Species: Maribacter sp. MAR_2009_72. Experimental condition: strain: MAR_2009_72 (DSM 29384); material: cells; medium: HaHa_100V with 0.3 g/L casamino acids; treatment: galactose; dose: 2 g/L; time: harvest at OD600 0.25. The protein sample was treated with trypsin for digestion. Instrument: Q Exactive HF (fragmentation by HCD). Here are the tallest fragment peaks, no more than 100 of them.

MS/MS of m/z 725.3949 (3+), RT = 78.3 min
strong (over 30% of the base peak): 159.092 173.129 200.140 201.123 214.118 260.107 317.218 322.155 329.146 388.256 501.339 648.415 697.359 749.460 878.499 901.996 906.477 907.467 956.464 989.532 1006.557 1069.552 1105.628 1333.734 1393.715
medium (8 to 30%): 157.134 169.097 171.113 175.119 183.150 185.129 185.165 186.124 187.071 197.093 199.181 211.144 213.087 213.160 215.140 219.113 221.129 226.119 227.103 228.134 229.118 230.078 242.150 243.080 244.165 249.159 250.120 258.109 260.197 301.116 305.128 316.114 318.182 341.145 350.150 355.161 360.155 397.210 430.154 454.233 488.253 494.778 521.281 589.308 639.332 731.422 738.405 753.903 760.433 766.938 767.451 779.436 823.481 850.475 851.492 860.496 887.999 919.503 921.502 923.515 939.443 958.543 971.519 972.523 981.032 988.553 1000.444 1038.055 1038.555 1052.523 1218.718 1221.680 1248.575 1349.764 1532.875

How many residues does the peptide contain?
It contains 20 residues.

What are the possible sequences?
  VNDAEIAKDLVQETFIAGLK (very high)

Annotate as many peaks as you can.
260.197 -> y2 | 317.218 -> y3 | 388.256 -> y4 | 501.339 -> y5 | 648.415 -> y6 | 749.460 -> y7 | 878.499 -> y8 | 1006.557 -> y9 | 1105.628 -> y10 | 1218.718 -> y11 | 1333.734 -> y12 | 731.422 -> y13^2+ | 1532.875 -> y14 | 766.938 -> y14^2+ | 823.481 -> y15^2+ | 887.999 -> y16^2+ | 923.515 -> y17^2+ | 981.032 -> y18^2+ | 1038.055 -> y19^2+ | 214.118 -> b2 | 329.146 -> b3 | 956.464 -> b9 | 1069.552 -> b10 | 860.496 -> y8-H2O | 988.553 -> y9-H2O | 989.532 -> y9-NH3 | 494.778 -> y9-H2O^2+ | 972.523 -> y18-NH3^2+ | 197.093 -> b2-NH3 | 939.443 -> b9-NH3 | 1052.523 -> b10-NH3 | 186.124 -> a2 | 242.150 -> int. IAG | 301.116 -> int. NDA | 316.114 -> int. DAE | 430.154 -> int. NDAE | 1038.555 -> y19^2+ iso1
Probably mixed in: MQIPENIKEQLIVELYSK, 3+, precursor 725.73. Ions: 260.107 -> b2 | 397.210 -> y3 | 639.332 -> y5 | 738.405 -> y6 | 851.492 -> y7 | 1221.680 -> y10 | 1349.764 -> y11